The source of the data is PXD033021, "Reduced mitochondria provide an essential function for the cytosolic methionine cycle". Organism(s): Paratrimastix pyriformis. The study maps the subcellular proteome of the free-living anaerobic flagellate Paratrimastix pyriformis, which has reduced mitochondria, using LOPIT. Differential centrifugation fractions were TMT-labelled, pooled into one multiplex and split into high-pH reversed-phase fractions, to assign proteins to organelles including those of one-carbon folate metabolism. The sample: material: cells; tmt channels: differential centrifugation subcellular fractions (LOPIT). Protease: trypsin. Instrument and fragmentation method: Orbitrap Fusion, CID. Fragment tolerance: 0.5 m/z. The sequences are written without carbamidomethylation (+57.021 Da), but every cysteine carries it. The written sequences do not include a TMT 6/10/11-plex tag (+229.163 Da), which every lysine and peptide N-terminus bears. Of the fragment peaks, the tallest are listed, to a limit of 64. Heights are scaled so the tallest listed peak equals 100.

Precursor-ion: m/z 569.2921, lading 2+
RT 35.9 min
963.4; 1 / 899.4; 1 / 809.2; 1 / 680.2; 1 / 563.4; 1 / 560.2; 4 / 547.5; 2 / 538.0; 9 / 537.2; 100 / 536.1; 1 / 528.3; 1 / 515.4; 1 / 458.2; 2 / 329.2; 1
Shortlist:
* VEGATM[Oxidation]ER	90%
Modifications: oxidation on M6; Elemental formula: C43[13C]4H81N12[15N]O17S; Calculated monoisotopic mass: 1136.5699 Da; Mass error: -0.2 ppm; Explained intensity: 6%; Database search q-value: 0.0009; Protein match: phenylalanine--tRNA ligase (PAPYR_1320, A0ABQ8UX44); Protein positions: 133-140; Protein's organism: Paratrimastix pyriformis; Order not shown by the fragments: G3-E7
Fragment matches:
963.4; 1 "b7" / 899.4; 1 "n/a" / 809.2; 1 "n/a" / 680.2; 1 "n/a" / 563.4; 1 "n/a" / 560.2; 4 "parent-H2O++" / 547.5; 2 "n/a" / 538.0; 9 "n/a" / 537.2; 100 "n/a" / 536.1; 1 "n/a" / 528.3; 1 "n/a" / 515.4; 1 "n/a" / 458.2; 2 "b2" / 329.2; 1 "b1"